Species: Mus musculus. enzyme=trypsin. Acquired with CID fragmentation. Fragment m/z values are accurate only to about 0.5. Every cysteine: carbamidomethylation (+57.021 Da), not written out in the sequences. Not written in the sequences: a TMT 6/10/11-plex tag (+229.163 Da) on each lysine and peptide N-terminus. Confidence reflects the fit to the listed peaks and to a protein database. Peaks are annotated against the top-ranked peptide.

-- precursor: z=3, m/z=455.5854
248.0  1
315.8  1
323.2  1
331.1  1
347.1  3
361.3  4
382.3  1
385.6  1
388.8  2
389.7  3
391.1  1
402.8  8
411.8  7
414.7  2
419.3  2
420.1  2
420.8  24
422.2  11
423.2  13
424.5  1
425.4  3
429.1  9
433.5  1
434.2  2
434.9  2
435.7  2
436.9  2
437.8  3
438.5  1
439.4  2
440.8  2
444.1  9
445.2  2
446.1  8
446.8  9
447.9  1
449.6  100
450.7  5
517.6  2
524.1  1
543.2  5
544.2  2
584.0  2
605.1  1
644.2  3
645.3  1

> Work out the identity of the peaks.
444.1 = y4; 543.2 = y5 +V; 644.2 = y6 +T; 361.3 = b4²⁺; 411.8 = b5²⁺ +T; 449.6 = precursor-H2O³⁺; 445.2 = y4 iso1; 544.2 = y5 iso1; 645.3 = y6 iso1

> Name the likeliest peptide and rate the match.
HGCHTVIVGR (prob. 0.98)

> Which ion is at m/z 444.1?
Assignment for m/z 444.1: y4, i.e. the last 4 residues (IVGR), charge 1+.